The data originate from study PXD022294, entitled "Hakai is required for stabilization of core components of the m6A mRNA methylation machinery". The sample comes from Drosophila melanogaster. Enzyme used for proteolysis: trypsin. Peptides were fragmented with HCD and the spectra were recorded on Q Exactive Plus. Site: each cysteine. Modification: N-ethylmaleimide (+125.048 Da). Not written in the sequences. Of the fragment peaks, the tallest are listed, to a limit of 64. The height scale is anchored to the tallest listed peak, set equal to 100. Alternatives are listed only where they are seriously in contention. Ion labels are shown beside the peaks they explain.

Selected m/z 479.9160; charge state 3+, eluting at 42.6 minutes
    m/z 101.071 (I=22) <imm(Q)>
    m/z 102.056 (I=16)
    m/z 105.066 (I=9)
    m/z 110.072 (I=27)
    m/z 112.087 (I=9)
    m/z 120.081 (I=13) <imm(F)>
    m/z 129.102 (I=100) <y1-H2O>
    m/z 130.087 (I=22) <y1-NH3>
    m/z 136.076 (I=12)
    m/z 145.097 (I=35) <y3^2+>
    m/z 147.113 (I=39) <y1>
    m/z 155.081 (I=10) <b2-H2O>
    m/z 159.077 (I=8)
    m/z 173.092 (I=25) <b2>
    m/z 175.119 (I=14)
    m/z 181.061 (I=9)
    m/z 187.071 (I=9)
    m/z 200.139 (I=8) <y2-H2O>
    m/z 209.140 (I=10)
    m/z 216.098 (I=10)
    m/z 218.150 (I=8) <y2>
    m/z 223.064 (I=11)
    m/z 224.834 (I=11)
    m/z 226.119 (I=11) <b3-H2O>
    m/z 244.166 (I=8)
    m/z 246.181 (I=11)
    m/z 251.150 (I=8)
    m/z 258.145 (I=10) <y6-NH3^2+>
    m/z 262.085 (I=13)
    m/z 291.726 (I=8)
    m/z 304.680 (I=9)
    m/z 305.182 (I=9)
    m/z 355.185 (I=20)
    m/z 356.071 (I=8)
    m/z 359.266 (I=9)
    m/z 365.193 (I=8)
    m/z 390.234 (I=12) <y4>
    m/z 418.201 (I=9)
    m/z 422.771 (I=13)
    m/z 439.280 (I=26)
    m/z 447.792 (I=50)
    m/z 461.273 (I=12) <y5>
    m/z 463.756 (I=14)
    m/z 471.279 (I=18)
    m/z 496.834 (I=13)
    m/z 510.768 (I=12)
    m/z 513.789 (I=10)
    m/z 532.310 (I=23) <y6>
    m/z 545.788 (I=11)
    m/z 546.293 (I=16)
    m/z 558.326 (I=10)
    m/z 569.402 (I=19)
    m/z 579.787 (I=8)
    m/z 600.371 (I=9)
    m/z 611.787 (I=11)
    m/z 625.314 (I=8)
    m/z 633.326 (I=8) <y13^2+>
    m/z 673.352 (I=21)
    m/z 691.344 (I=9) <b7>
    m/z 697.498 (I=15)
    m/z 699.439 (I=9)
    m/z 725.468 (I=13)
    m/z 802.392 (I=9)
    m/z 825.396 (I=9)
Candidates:
  TAAKFDGSQAATAAK: 99%
Mods: none
Chemical formula: C61H100N18O22
Monoisotopic mass: 1436.7260 Da
Explained intensity: 38%
Bonds covered: 8 of 14
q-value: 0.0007
Order not shown by the fragments: T1-A2, A3-G7, S8-Q9